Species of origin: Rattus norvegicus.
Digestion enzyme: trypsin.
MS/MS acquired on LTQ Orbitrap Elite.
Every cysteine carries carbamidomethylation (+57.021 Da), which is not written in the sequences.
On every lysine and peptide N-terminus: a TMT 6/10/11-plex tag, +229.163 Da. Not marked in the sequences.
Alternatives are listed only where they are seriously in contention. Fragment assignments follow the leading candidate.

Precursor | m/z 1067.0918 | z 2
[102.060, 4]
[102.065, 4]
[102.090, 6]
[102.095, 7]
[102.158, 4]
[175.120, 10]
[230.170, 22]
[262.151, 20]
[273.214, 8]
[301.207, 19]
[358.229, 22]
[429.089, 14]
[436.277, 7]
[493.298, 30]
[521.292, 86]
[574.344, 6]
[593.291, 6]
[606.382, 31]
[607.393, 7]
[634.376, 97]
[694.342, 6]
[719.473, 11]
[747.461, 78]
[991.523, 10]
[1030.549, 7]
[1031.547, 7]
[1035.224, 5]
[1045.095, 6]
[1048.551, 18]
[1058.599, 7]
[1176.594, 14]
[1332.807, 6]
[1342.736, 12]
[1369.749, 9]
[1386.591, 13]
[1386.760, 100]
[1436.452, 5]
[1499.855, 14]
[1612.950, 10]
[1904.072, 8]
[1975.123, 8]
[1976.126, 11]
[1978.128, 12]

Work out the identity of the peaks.
mz,ion
175.120,y1
262.151,y2
593.291,y5
694.342,y6
1176.594,y11
301.207,b1
358.229,b2
521.292,b3
634.376,b4
747.461,b5
273.214,a1
493.298,a3
606.382,a4
230.170,cleaved tag

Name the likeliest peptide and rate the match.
{"AGYIIPLQGPSLTTTESR": 0.99}

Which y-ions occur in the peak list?
y1, y2, y5, y6 and y11.

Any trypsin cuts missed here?
No.

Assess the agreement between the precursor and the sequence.
Using the theoretical m/z of 1067.0913, one obtains an error of +0.5 ppm.